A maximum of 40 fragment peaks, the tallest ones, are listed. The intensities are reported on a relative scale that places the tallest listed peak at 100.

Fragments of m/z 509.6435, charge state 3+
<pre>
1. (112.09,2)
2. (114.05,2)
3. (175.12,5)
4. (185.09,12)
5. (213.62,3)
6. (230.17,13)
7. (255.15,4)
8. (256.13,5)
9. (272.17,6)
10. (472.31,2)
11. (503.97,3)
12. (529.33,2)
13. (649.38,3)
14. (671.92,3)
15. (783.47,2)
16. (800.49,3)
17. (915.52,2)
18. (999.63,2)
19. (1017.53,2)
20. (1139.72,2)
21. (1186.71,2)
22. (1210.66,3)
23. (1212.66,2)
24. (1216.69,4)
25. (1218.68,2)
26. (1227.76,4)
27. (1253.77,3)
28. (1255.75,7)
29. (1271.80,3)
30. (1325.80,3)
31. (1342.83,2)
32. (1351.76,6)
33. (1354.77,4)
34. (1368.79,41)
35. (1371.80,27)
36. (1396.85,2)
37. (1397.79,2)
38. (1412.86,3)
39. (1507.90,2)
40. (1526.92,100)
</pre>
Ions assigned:
y1+ +R: 175.12
y2+ +P: 272.17
y5+ +GNK(tmt): 800.49
y7+ +NK(tmt): 1271.80
y8+ +A: 1342.83
y8++: 671.92
b1+ +(ac)-A: 114.05
b2+ +A: 185.09
b3+ +A: 256.13
b8+: 1255.75
y2-NH3+: 255.15
y5-NH3+: 783.47
y8-NH3+: 1325.80
y9-NH3+: 1396.85
a8+: 1227.76
prec-NH3+++: 503.97
prec+: 1526.92
int NK(tmt)G: 529.33
imm(R-NH3): 112.09
whole tag: 230.17
Leading candidate: (ac)-AAANK(tmt)GNK(tmt)PR
Estimated confidence: secure
PTMs: acetylation on the N-terminus, a TMT 6/10/11-plex tag on K5 and a TMT 6/10/11-plex tag on K8
Elemental formula: C60[13C]8H117N19[15N]2O18
Monoisotopic mass: 1525.9095 Da
Intensity explained: 61%
Protein match: Adipose-secreted signaling protein (ADISSP, Q9GZN8)
Residues: 2-11
Taxon: Homo sapiens
Residues the ladder does not order: N4-K5, G6-K8

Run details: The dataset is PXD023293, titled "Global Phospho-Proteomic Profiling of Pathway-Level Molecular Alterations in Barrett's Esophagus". The material is from Homo sapiens. Experimental condition: material: esophageal biopsy; multiplexed: Barrett's esophagus, paired adjacent normal and non-Barrett's control biopsies. The digest was prepared with trypsin. Data acquired on Q Exactive HF-X. The software merged each recognised isotope cluster into one peak at charge 1.